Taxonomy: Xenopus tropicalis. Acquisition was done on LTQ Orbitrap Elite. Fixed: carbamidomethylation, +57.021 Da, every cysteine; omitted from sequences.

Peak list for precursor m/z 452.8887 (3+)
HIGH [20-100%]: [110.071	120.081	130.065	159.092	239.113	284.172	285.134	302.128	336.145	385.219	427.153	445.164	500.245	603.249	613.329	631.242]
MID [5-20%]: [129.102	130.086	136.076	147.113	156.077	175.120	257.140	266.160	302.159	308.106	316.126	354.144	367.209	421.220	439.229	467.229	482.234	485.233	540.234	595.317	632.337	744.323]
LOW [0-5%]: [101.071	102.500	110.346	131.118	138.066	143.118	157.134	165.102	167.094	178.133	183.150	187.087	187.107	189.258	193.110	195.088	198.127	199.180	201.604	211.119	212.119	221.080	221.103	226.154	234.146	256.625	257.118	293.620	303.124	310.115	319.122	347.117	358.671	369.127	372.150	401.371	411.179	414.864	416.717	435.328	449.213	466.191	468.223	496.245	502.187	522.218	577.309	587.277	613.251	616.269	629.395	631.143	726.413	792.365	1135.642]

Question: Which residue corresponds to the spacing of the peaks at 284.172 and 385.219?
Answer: Peak-to-peak difference 101.047; matches threonine (T), residue mass 101.048.

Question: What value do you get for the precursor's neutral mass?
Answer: (m/z − 1.00728) × 3 = 1355.644 Da.

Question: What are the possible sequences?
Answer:
- HFCWILDTHK (secure)

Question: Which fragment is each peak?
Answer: {"y1": 147.113, "y2": 284.172, "y3": 385.219, "y3++": 193.110, "y4": 500.245, "y5": 613.329, "y6": 726.413, "b2": 285.134, "b3": 445.164, "b4": 631.242, "b4++": 316.126, "b5": 744.323, "y1-H2O": 129.102, "y1-NH3": 130.086, "y2-H2O": 266.160, "y3-H2O": 367.209, "y4-H2O": 482.234, "y5-H2O": 595.317, "b3-H2O": 427.153, "a2": 257.140, "a4": 603.249, "TH-CO internal": 211.119, "TH-H2O internal": 221.103, "TH internal": 239.113, "FC internal": 308.106, "CW-CO internal": 319.122, "CW internal": 347.117, "DTH internal": 354.144, "LDTH internal": 467.229, "Imm-H": 110.071, "Imm-F": 120.081, "Imm-W": 159.092}

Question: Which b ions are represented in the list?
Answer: b2, b3, b4 and b5.